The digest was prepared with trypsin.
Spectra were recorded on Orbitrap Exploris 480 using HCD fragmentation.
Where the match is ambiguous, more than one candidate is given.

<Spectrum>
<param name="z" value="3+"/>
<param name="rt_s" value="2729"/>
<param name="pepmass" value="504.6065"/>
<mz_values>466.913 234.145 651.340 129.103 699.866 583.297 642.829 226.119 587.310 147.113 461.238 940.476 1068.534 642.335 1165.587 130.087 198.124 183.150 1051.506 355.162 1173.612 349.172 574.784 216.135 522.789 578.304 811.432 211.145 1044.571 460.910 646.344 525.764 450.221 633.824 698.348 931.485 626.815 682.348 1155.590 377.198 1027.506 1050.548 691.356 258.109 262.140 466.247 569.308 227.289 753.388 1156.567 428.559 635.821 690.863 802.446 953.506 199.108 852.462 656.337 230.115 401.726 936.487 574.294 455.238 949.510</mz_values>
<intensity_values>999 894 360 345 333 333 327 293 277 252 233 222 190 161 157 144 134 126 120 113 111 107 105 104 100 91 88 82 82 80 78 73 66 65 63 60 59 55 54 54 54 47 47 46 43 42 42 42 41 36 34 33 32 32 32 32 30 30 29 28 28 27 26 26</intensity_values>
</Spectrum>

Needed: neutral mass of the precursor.
Mass (neutral) 1510.798 Da, computed as (m/z − 1.00728) × 3.

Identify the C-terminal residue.
Lysine, written K.

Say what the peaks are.
147.113 y_1 +K
234.145 y_2 +S
349.172 y_3 +N(deam)
450.221 y_4 +T
646.344 y_6 +PV
802.446 y_7 +R
401.726 y_7^2+
931.485 y_8 +E
466.247 y_8^2+
1044.571 y_9 +I
522.789 y_9^2+
1173.612 y_10 +E
587.310 y_10^2+
651.340 y_11^2+ +Q
699.866 y_12^2+ +P
466.913 y_12^3+
211.145 b_2 +LP
129.103 y_1-H2O
130.087 y_1-NH3
216.135 y_2-H2O
578.304 y_10-H2O^2+
642.335 y_11-H2O^2+
642.829 y_11-NH3^2+
690.863 y_12-H2O^2+
691.356 y_12-NH3^2+
183.150 a_2
198.124 internal PQ-CO
226.119 internal PQ
230.115 internal QE-CO
258.109 internal QE
355.162 internal PQE
753.388 internal PQEIER

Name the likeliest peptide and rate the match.
LPQEIERPVTN(deam)SK (prob. 0.99)